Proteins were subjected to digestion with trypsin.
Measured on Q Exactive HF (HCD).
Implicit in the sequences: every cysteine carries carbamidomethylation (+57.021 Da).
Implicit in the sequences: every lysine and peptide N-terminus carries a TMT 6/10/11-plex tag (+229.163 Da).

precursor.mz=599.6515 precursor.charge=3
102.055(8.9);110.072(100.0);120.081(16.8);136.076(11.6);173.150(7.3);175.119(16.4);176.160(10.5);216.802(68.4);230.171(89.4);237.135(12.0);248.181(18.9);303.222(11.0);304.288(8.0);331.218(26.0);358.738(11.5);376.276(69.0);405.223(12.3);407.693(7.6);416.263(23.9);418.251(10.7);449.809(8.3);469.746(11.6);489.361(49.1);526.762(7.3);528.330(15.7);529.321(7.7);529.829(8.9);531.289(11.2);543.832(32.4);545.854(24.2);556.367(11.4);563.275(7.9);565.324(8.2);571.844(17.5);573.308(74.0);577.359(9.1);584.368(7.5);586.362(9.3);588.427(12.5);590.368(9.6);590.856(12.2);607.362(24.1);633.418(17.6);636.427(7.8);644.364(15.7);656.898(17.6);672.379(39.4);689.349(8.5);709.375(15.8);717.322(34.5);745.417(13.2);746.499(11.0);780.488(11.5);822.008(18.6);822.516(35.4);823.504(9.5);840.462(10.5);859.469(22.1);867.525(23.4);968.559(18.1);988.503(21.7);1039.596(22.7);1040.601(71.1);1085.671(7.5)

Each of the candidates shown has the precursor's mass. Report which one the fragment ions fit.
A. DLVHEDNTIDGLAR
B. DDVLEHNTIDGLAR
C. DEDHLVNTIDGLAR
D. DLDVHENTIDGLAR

Choice D, DLDVHENTIDGLAR. Totals of matched b and y ions: 8 for A, 10 for B, 8 for C and 13 for D.

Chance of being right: 99%
Matched peaks: 102.055 (immonium E), 110.072 (immonium H), 175.119 (y1), 230.171 (cleaved tag), 405.223 (b5²⁺), 416.263 (y4), 469.746 (b6²⁺), 526.762 (b7²⁺), 531.289 (y5), 563.275 (y10²⁺), 573.308 (b3), 644.364 (y6), 672.379 (b4), 745.417 (y7), 859.469 (y8), 988.503 (y9)